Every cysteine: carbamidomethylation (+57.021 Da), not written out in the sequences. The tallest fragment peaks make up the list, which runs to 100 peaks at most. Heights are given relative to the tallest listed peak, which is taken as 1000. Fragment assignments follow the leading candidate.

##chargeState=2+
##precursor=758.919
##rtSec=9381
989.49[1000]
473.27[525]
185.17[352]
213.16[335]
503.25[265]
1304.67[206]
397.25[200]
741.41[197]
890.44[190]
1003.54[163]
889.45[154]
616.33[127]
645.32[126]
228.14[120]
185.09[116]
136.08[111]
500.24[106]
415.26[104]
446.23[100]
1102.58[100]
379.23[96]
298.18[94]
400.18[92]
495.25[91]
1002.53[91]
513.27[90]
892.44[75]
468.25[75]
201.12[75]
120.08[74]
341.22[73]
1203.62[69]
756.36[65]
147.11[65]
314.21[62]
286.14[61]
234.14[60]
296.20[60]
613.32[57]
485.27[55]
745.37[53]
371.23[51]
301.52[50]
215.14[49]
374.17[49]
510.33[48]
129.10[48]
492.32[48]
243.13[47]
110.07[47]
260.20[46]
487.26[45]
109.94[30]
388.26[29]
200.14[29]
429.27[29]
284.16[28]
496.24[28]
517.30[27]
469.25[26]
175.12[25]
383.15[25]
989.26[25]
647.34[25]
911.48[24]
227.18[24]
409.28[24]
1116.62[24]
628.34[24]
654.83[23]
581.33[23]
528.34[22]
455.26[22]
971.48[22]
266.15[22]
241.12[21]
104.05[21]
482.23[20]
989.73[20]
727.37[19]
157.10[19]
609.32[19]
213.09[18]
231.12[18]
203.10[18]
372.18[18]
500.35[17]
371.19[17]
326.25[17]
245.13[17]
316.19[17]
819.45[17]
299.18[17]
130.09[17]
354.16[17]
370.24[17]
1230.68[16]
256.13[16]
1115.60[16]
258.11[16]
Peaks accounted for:
y_1+ +K: 147.11
y_2+ +S: 234.14
y_4+ +PD: 446.23
y_5+ +G: 503.25
y_6+ +I: 616.33
y_7+ +E: 745.37
y_8+ +F: 892.44
y_9+ +P: 989.49
y_9++: 495.25
y_10+ +L: 1102.58
y_11+ +T: 1203.62
y_12+ +T: 1304.67
b_2+ +IV: 213.16
b_3+ +T: 314.21
b_4+ +T: 415.26
b_5+ +L: 528.34
y_1-H2O+: 129.10
y_1-NH3+: 130.09
y_7-H2O+: 727.37
y_9-H2O+: 971.48
b_3-H2O+: 296.20
b_4-H2O+: 397.25
b_5-H2O+: 510.33
a_2+: 185.17
a_5+: 500.35
internal PD-CO: 185.09
internal VT: 201.12
internal TT: 203.10
internal PD: 213.09
internal TL: 215.14
internal EI: 243.13
internal PF: 245.13
internal TTL-H2O: 298.18
internal TTL: 316.19
internal PFE: 374.17
internal LPFE: 487.26
immonium F: 120.08
Proposed peptide: IVTTLPFEIGPDSK
Conf.: secure, 99%
Modified residues: none
Elemental formula: C70H113N15O22
Theoretical neutral mass: 1515.8185 Da
Explained intensity: 54%
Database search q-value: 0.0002
Source protein: Uncharacterized protein (LOC769729, A0A8V0XN83)
Residues: 64-77
Order not fixed by the main ion series: I1-V2, P11-D12
Probably mixed in: GDINLLMLGDPGTAK (2+, m/z 757.90): b_3+ 286.14, b_4+ 400.18, y_5+ 473.27, b_5+ 513.27, y_7+ 645.32, y_9+ 889.45, y_10+ 1002.53

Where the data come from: Sample conditions: organism: Gallus gallus; fraction: high-pH fraction 7. The digesting enzyme was trypsin. The instrument in this experiment was Q Exactive; ions were fragmented by HCD.